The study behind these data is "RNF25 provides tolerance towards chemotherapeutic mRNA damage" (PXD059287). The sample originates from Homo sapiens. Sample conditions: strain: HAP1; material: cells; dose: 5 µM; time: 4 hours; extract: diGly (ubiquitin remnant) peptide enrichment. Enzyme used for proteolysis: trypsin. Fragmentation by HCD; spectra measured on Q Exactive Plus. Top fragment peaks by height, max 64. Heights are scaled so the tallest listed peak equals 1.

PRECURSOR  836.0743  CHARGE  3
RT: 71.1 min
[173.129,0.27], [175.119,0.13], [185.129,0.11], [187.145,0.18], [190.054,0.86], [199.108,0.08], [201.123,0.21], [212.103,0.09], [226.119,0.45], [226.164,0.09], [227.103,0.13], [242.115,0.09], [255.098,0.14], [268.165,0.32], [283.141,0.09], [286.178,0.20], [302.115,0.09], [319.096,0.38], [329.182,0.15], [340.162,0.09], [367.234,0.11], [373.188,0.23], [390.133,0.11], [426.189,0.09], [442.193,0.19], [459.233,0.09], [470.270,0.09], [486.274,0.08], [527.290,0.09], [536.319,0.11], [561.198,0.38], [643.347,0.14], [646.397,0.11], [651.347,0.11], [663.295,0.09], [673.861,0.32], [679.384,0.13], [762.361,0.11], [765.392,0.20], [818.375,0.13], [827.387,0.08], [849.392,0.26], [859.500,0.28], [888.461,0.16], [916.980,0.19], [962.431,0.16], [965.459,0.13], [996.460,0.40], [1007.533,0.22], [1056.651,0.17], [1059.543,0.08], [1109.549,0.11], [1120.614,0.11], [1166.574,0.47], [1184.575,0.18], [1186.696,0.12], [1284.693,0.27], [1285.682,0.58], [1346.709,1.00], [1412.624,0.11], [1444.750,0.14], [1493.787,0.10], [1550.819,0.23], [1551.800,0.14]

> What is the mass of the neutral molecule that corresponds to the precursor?
2505.201 Da, found by subtracting 1.00728 from the m/z and multiplying the difference by 3.

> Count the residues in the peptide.
It has 21 residues.

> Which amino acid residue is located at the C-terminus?
That is arginine (R).

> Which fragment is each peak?
y1 (175.119); b1 (190.054); b2-64 (255.098); int(LGP) (268.165); int(GPQ) (283.141); b2 (319.096); int(GPQG) (340.162); b3 (390.133); int(LK[+114.0429]N) (470.270); y4 (536.319); b5 (561.198); y5 (651.347); y10^2 (673.861); y6 (765.392); y14^2 (888.461); y15^2 (916.980); y7 (1007.533); y8 (1120.614); y10 (1346.709); y11 (1493.787)

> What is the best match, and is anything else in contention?
1. [+42.0106]-M[+15.9949]EANGLGPQGFPELK[+114.0429]NDTFLR (prob. 99%)

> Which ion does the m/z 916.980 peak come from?
It is y15^2 at m/z 916.980: the last 15 residues (GPQGFPELKNDTFLR), charge 2+.

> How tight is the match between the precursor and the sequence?
The error is +2.1 ppm relative to the theoretical m/z of 836.0726.

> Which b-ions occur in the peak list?
b1, b2, b3 and b5.

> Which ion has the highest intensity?
The annotation at m/z 1346.709 is y10, which stands for the last 10 residues (PELKNDTFLR), charge 1+.